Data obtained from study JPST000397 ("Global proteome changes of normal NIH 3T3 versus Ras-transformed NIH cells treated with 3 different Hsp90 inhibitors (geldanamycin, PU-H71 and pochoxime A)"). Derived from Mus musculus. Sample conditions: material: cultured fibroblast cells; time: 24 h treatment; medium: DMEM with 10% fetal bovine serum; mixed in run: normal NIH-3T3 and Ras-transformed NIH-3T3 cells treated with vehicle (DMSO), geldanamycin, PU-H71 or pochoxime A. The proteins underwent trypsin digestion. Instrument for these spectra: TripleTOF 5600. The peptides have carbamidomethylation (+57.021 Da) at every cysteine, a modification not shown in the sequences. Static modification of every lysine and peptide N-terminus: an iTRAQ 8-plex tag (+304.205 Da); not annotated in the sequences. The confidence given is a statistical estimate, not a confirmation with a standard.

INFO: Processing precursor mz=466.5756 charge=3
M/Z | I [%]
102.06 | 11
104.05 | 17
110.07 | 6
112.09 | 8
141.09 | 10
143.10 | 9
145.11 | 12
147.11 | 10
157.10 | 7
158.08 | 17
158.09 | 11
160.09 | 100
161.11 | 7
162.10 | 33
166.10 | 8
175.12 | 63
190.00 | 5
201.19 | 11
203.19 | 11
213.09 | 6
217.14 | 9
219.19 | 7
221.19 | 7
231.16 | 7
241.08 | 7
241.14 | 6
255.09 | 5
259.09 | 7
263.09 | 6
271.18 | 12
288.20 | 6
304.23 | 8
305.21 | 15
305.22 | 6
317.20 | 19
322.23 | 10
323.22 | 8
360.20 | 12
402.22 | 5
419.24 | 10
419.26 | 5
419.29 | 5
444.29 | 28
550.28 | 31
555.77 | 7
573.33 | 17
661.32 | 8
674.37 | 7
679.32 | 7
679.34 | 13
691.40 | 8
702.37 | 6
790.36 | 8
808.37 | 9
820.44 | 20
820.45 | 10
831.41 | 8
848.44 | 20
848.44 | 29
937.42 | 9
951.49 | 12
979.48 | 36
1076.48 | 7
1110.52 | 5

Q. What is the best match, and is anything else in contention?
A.
- REEEMMIR - 0.99

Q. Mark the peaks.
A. 102.06 (immonium E), 104.05 (immonium M), 112.09 (immonium R-NH3), 158.09 (y1-NH3), 175.12 (y1), 231.16 (b1++), 271.18 (y2-NH3), 288.20 (y2), 305.21 (cleaved tag), 360.20 (b3++), 402.22 (y3-NH3), 419.24 (y3), 550.28 (y4), 555.77 (b6++), 573.33 (b2-NH3), 661.32 (y5-H2O), 679.34 (y5), 691.40 (a3), 702.37 (b3-NH3), 790.36 (y6-H2O), 808.37 (y6), 820.45 (a4), 831.41 (b4-NH3), 848.44 (b4), 937.42 (y7), 979.48 (b5), 1110.52 (b6)

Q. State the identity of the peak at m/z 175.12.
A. The peak at m/z 175.12 is assigned to y1, which represents the last residue (R), charge 1+.

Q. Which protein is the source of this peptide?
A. Splicing factor, proline- and glutamine-rich (Sfpq, Q8VIJ6), residues 566 to 573.